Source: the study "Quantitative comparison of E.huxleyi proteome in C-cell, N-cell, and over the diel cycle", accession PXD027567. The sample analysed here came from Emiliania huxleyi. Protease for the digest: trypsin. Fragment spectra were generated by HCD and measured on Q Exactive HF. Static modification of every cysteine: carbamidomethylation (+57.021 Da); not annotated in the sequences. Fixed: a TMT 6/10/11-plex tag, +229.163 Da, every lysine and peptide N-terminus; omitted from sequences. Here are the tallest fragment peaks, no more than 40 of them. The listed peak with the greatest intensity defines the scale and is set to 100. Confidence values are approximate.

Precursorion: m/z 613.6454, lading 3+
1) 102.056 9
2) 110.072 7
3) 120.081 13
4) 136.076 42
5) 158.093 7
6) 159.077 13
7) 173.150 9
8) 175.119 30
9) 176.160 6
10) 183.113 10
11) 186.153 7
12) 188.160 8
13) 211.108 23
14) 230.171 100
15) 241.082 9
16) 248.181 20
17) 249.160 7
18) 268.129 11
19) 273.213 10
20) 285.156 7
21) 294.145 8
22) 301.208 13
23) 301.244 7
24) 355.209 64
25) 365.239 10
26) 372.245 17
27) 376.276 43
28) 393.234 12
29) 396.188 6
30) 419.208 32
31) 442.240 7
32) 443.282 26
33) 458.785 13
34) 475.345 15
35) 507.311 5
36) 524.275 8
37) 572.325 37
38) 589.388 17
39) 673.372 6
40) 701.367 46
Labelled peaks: {"y1 +R": 175.119, "y3 +PM(ox)": 419.208, "b1 +A": 301.208, "b2 +A": 372.245, "b3 +A": 443.282, "b4 +E": 572.325, "b5 +E": 701.367, "y1-17": 158.093, "y3-64": 355.209, "a1": 273.213, "a5": 673.372, "imm(E)": 102.056, "imm(Y)": 136.076, "cleaved tag": 230.171}
Leading candidate: AAAEEVTGAYIDPM(ox)R (firm)
Modifications: oxidation on M14
Calculated mass: 1837.9083 Da
Precursor mass error: +3.3 ppm
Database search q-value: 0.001